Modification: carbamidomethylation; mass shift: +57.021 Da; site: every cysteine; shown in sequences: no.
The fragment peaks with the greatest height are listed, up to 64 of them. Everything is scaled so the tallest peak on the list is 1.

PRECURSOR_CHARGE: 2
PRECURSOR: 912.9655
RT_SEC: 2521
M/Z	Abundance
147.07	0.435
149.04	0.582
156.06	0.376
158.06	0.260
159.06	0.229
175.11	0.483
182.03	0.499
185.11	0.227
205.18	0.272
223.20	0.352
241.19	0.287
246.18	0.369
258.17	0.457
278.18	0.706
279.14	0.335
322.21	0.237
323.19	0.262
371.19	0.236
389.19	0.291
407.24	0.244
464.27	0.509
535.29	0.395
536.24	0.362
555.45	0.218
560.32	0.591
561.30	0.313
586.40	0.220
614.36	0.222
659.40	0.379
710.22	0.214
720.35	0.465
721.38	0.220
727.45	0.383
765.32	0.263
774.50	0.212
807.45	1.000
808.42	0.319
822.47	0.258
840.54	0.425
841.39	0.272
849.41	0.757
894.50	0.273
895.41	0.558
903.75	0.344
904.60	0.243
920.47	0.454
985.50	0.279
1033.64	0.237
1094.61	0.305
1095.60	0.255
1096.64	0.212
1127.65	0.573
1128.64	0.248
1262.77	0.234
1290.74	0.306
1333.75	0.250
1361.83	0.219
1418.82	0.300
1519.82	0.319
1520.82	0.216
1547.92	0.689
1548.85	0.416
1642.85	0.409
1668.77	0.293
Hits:
1) TREQVILGTEYAGEMK [99%]
Theoretical neutral mass: 1823.9087 Da
Mass error: +4.2 ppm
Explained intensity: 41%
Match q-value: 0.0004
Protein match: Phosphoenolpyruvate carboxykinase (ATP), glycosomal (P13735)
Observed mass: 1823.916 Da
Ion assignments: 147.07 = y1, 278.18 = y2, 407.24 = y3, 464.27 = y4, 535.29 = y5, 985.50 = y9, 720.35 = y13^2, 258.17 = b2, 614.36 = b5, 727.45 = b6, 840.54 = b7, 1127.65 = b10, 1290.74 = b11, 1361.83 = b12, 1418.82 = b13, 1547.92 = b14, 774.50 = b14^2, 389.19 = y3-H2O, 241.19 = b2-NH3, 822.47 = b7-H2O, 586.40 = a5, 1333.75 = a12, 903.75 = p-H2O^2, 841.39 = b7 M+1, 1128.64 = b10 M+1, 1548.85 = b14 M+1

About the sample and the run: Species: Trypanosoma brucei. The study asks how the organizer protein RESC14 shapes protein interactions within the RNA editing substrate binding complex in Trypanosoma brucei mitochondria. RESC6 and RESC8 were TurboID-tagged in a RESC14 RNAi background, biotinylated mitochondrial proteins were pulled down with streptavidin, and the parental 29-13 cells served as the negative control. Sample conditions: strain: procyclic form 29-13; material: mitochondrial extract; extract: streptavidin pulldown of biotinylated proteins; genotype: parental (no TurboID). Peptides were produced with trypsin as the protease. Measured on Orbitrap Fusion Lumos (HCD). Fragments were measured at unit resolution, so match them within 0.5 m/z.